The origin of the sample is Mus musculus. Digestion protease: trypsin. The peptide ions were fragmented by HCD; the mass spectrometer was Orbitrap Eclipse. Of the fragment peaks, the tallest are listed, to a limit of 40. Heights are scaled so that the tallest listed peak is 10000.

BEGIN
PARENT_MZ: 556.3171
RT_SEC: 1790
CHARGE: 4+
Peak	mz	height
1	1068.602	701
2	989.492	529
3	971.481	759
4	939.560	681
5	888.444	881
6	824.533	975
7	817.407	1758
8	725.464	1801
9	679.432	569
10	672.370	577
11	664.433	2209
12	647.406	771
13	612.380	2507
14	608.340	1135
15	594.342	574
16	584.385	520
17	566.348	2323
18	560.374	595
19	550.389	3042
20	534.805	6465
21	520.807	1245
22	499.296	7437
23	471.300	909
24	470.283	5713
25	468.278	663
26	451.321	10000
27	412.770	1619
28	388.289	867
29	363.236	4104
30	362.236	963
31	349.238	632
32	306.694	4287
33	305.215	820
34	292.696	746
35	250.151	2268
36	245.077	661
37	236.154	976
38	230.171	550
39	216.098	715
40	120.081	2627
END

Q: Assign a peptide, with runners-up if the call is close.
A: {"[TMTpro]-GHILVDEFQNTNVK[TMTpro]": "99%"}

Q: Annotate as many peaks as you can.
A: 451.321 = y1, 550.389 = y2, 664.433 = y3, 362.236 = b1, 499.296 = b2, 250.151 = b2²⁺, 612.380 = b3, 306.694 = b3²⁺, 725.464 = b4, 363.236 = b4²⁺, 824.533 = b5, 412.770 = b5²⁺, 939.560 = b6, 470.283 = b6²⁺, 1068.602 = b7, 534.805 = b7²⁺, 608.340 = b8²⁺, 672.370 = b9²⁺, 647.406 = y3-NH3, 471.300 = a2, 584.385 = a3, 216.098 = int NT, 245.077 = int DE, 120.081 = immonium F, 305.215 = tag ion

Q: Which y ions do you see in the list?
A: y1, y2 and y3.

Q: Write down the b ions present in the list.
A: b1, b2, b3, b4, b5, b6, b7, b8 and b9.

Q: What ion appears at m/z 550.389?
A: The ion at m/z 550.389 is y2, corresponding to the last 2 residues (VK), charge 1+.

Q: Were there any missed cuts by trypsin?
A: There are none.